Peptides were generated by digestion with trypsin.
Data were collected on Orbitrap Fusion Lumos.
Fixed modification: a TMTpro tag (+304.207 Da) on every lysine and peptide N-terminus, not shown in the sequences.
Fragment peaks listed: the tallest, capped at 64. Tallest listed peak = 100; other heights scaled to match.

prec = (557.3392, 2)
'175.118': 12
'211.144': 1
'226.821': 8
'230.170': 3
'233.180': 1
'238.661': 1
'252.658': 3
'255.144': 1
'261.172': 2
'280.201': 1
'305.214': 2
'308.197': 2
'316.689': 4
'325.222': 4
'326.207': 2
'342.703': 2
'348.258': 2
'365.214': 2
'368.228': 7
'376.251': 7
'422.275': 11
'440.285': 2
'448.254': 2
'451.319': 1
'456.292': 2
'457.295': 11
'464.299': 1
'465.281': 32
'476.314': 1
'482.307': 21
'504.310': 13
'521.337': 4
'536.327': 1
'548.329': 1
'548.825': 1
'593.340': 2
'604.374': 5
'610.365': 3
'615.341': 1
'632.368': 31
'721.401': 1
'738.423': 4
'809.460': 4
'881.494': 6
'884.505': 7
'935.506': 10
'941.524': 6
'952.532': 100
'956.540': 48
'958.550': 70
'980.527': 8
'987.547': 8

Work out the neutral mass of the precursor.
1112.664 Da; that is (m/z − 1.00728) times 2.

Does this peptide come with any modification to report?
No, nothing to report.

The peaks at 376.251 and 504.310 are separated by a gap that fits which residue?
With a residue mass of 128.059, glutamine (Q) matches the gap of 128.059.

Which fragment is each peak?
{"y1 +R": 175.118, "y4 +PPI": 482.307, "y5 +Q": 610.365, "y6 +Q": 738.423, "b1 +A": 376.251, "b2 +Q": 504.310, "b3 +Q": 632.368, "y3-NH3": 368.228, "y4-H2O": 464.299, "y4-NH3": 465.281, "y5-NH3": 593.340, "y6-NH3": 721.401, "b3-NH3": 615.341, "a1": 348.258, "a2": 476.314, "a3": 604.374, "prec-H2O++": 548.329, "prec-NH3++": 548.825, "int(PPI)": 308.197, "intact tag": 305.214}

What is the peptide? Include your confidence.
AQQPPIR (probable)

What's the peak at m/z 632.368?
At m/z 632.368 the ion is b3, which denotes the first 3 residues (AQQ), charge 1+.

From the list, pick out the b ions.
b1, b2 and b3.